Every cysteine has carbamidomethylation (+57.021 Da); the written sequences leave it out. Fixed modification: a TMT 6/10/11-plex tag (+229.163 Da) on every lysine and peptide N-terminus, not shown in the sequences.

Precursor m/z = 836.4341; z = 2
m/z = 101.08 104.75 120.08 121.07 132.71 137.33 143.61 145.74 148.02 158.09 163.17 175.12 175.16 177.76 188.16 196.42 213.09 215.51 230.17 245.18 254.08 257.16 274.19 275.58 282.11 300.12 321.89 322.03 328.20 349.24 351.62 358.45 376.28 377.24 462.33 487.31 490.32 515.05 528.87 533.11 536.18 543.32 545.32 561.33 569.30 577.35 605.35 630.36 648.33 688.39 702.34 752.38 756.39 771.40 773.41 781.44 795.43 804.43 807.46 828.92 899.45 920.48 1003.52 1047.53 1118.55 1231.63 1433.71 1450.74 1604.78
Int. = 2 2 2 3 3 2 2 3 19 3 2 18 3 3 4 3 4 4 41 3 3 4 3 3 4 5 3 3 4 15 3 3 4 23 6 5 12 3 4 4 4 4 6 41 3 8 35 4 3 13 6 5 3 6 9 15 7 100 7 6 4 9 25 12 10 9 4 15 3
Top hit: FIDM(+15.99)FPDSSLVR, 0.99
Molecular formula: C73[13C]4H119N16[15N]O22S; Mass error: -0.3 ppm; Explained intensity: 69%; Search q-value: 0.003; Source protein: ATP-dependent RNA helicase SUPV3L1, mitochondrial (Supv3l1, Q80YD1); Protein positions: 645-656; Organism: Mus musculus
Peak labels: 120.08 = Imm-F, 158.09 = y1-17, 175.12 = y1, 230.17 = cleaved tag, 257.16 = y2-17, 274.19 = y2, 282.11 = int. PDS-18, 300.12 = int. PDS, 349.24 = a1, 377.24 = b1, 462.33 = a2, 490.32 = b2, 543.32 = y5-18, 561.33 = y5, 577.35 = a3, 605.35 = b3, 688.39 = b4-64, 752.38 = b4, 756.39 = y7-17, 773.41 = y7, 804.43 = prec-64^2+, 899.45 = b5, 920.48 = y8, 1003.52 = y9-64, 1047.53 = b7-64, 1118.55 = y10-64, 1231.63 = y11-64

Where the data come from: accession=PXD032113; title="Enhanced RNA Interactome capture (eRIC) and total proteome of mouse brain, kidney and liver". Organism(s): Mus musculus. Ex vivo enhanced RNA interactome capture (eRIC) was used to define the RNA-bound proteomes of mouse brain, kidney and liver, comparing UV-crosslinked organ cryosections with non-crosslinked controls and with the total proteome input. Conditions of this sample: strain: C57BL/6J; genotype: wild type. Proteolysis: trypsin. MS/MS acquired on Orbitrap Fusion Lumos.